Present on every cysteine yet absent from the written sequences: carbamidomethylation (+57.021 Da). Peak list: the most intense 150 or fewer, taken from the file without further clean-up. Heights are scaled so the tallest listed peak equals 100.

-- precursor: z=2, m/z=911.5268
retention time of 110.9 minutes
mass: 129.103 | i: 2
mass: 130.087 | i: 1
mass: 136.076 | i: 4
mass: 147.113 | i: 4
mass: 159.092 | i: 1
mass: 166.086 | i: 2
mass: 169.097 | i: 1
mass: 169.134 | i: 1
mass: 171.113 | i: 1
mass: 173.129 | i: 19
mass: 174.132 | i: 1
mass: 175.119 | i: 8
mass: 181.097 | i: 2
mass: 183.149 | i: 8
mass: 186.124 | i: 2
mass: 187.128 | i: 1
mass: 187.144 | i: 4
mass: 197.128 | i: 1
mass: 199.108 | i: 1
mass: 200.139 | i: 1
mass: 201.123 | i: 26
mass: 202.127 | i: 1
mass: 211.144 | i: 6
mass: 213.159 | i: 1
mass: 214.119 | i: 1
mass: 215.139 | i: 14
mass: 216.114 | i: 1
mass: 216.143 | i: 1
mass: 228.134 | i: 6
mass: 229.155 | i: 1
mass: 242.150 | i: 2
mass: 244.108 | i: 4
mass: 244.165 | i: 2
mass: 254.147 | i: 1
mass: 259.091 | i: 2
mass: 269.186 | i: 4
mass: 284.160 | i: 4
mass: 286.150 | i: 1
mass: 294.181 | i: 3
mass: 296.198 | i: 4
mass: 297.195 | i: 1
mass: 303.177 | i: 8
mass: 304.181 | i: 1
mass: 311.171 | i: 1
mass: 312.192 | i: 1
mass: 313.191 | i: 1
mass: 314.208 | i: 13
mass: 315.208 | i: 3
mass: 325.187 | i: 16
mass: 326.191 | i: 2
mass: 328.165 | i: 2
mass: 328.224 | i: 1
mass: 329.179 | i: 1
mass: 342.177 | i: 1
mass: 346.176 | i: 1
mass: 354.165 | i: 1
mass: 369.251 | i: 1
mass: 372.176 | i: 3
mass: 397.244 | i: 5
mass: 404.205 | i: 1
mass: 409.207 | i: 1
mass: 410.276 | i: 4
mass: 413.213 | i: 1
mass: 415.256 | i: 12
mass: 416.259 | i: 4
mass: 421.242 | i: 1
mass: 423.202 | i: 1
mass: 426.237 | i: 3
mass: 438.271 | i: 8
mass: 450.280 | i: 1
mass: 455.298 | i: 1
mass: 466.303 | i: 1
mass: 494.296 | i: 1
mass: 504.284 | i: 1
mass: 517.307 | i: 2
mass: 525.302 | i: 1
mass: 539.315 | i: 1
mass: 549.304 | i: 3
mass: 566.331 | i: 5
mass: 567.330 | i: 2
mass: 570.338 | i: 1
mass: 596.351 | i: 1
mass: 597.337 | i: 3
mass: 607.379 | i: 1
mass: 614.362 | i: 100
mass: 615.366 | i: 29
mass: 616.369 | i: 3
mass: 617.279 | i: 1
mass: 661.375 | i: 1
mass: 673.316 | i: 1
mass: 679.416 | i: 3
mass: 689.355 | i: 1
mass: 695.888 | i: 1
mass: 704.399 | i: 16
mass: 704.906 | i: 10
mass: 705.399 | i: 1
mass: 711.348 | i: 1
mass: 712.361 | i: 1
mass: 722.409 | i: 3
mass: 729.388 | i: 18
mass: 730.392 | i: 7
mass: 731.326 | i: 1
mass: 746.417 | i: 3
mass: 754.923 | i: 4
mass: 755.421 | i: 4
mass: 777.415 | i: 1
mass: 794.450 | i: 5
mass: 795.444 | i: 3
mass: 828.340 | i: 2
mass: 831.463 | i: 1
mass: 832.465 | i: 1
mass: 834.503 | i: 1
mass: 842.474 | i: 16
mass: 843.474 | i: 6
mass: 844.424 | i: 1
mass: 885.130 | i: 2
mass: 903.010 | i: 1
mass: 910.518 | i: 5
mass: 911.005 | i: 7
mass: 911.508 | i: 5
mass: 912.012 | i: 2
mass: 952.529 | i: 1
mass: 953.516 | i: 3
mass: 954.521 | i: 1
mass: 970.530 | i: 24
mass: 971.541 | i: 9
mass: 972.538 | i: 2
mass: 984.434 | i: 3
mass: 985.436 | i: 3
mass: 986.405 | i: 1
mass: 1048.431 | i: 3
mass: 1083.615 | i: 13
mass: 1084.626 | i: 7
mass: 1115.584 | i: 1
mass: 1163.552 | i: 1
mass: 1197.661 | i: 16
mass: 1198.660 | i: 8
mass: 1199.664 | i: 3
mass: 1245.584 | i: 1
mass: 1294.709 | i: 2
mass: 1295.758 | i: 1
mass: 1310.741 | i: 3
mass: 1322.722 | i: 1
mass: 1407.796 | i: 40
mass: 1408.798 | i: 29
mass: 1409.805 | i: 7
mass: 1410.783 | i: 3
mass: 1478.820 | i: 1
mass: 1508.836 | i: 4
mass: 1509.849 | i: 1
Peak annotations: 175.119: y1 +R, 303.177: y2 +Q, 517.307: y4 +TI, 614.362: y5 +P, 729.388: y6 +D, 842.474: y7 +I, 970.530: y8 +Q, 1083.615: y9 +L, 1197.661: y10 +N, 1310.741: y11 +L, 1407.796: y12 +P, 704.399: y12^2+, 1508.836: y13 +T, 754.923: y13^2+, 201.123: b2 +SL, 314.208: b3 +L, 415.256: b4 +T, 286.150: y2-NH3, 596.351: y5-H2O, 597.337: y5-NH3, 712.361: y6-NH3, 952.529: y8-H2O, 695.888: y12-NH3^2+, 746.417: y13-NH3^2+, 296.198: b3-H2O, 397.244: b4-H2O, 494.296: b5-H2O, 607.379: b6-H2O, 722.409: b7-NH3, 834.503: b8-H2O, 173.129: a2, 903.010: prec-NH3^2+, 171.113: internal-TP-CO, 181.097: internal-TP-H2O, 183.149: internal-PL-CO, 187.144: internal-LT-CO, 197.128: internal-LT-H2O, 199.108: internal-TP, 200.139: internal-LN-CO, 211.144: internal-PL, 215.139: internal-LT, 228.134: internal-LN, 242.150: internal-LQ, 294.181: internal-LTP-H2O, 312.192: internal-LTP, 325.187: internal-PLN, 328.224: internal-LLT, 426.237: internal-TPLN, 438.271: internal-PLNL, 566.331: internal-PLNLQ, 679.416: internal-PLNLQI, 174.132: a2 isotope, 202.127: b2 isotope, 216.143: internal-LT isotope, 304.181: y2 isotope, 315.208: b3 isotope, 326.191: internal-PLN isotope, 416.259: b4 isotope, 567.330: internal-PLNLQ isotope, 615.366: y5 isotope, 616.369: y5 2nd isotope, 704.906: y12^2+ isotope, 730.392: y6 isotope, 755.421: y13^2+ isotope, 843.474: y7 isotope, 971.541: y8 isotope, 972.538: y8 2nd isotope, 1084.626: y9 isotope, 1198.660: y10 isotope, 1199.664: y10 2nd isotope, 1408.798: y12 isotope, 1409.805: y12 2nd isotope, 1509.849: y13 isotope
Proposed peptides:
  SLLTPLNLQIDPTIQR	99%
Mods: none
Molecular formula: C81H140N22O25
Precursor mass error: +1.7 ppm
Explained intensity: 81%
Bonds covered: 13 of 15
Species: Homo sapiens
Observed mass: 1821.039 Da
Order taken from the database: S1-L2, T13-I14

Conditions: Species of origin: Homo sapiens. Experimental condition: strain: COLO320. Fragmentation | HCD.